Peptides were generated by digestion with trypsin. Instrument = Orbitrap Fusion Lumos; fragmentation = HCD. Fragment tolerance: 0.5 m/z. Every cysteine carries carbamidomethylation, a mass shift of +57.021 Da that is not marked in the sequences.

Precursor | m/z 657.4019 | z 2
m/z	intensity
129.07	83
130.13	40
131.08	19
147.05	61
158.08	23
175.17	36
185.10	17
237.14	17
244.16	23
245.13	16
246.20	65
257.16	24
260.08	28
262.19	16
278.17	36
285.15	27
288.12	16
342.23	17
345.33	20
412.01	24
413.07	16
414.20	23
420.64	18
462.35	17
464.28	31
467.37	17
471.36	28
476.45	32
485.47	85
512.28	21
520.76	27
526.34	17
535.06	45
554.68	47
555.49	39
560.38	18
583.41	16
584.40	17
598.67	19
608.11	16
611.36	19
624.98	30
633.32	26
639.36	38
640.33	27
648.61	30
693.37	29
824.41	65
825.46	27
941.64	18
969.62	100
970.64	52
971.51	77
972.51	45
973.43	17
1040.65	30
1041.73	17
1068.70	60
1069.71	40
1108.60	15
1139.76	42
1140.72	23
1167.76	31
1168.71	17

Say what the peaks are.
  147.05 y(1) +K
  246.20 y(2) +V
  345.33 y(3) +V
  285.15 b(2) +KR
  512.28 b(4) +VQ
  611.36 b(5) +V
  969.62 b(9)
  485.47 b(9)^2+
  1068.70 b(10) +V
  535.06 b(10)^2+
  1167.76 b(11) +V
  129.07 y(1)-18
  583.41 a(5)
  941.64 a(9)
  584.40 b(11)^2+ or y(11)-18^2+
  648.61 parent-18^2+
  970.64 b(9) isotope
  1069.71 b(10) isotope

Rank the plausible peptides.
1. KRVQVAGTEVVK (prob. 0.99)

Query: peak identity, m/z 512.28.
Identity of m/z 512.28: b(4) - the first 4 residues (KRVQ), charge 1+.

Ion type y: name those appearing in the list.
y1, y2 and y3.